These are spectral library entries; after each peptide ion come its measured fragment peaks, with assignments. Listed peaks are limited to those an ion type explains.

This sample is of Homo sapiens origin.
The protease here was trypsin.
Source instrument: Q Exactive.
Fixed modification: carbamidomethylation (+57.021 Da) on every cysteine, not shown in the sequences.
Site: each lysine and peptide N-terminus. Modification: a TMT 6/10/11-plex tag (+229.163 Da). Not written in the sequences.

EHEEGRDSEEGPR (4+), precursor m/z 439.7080
110.071 [100] immonium H
112.087 [7] immonium R-NH3
155.081 [4] GP internal
158.092 [7] y1-NH3
175.119 [23] y1
230.170 [32] cleaved tag
248.639 [12] b2 2+
255.145 [15] y2-NH3
272.171 [8] y2
312.166 [12] y3-NH3
313.159 [6] b3 2+
329.193 [37] y3
331.217 [35] a1
359.212 [67] b1
458.236 [13] y4
468.276 [11] a2
496.271 [28] b2
501.733 [14] y9 2+
557.249 [5] y10-H2O 2+
566.254 [10] y10 2+
625.317 [4] b3
630.777 [9] y11 2+
649.792 [5] b9 2+
789.336 [10] y7
Probability correct: 0.99

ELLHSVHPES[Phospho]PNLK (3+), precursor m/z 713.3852
110.071 [100] immonium H
199.108 [10] PE-CO internal
227.102 [7] PE internal
230.170 [44] cleaved tag
235.119 [9] HP internal
359.212 [19] b1
361.723 [17] b4 2+
376.275 [32] y1
385.242 [6] y5-H3PO4 2+
396.234 [21] b5-H2O 2+
405.239 [17] b5 2+
444.301 [6] a2
472.296 [30] b2
489.359 [18] y2
585.380 [49] b3
603.402 [8] y3
694.444 [8] a4
700.453 [31] y4
722.438 [22] b4
769.475 [13] y5-H3PO4
781.475 [7] a5
791.459 [16] b5-H2O
809.470 [32] b5
890.529 [14] b6-H2O
898.518 [7] y6-H3PO4
908.540 [12] b6
995.570 [12] y7-H3PO4
Probability correct: 0.99

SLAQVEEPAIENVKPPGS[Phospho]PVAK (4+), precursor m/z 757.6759
141.102 [10] PA-CO internal
169.097 [24] PA internal
230.169 [100] cleaved tag
282.180 [6] PAI internal
317.201 [16] b1
376.274 [26] y1
430.285 [17] b2
447.311 [16] y2
473.327 [13] a3
482.294 [13] y8-H3PO4 2+
501.322 [29] b3
531.281 [8] y8 2+
571.375 [9] NVK internal
601.387 [6] a4
629.380 [57] b4
643.432 [24] y4
660.921 [13] y9-H3PO4 2+
728.448 [25] b5
769.472 [6] y6-H3PO4
857.490 [26] b6
866.527 [7] y7-H3PO4
963.579 [29] y8-H3PO4
986.531 [31] b7
Probability correct: 0.99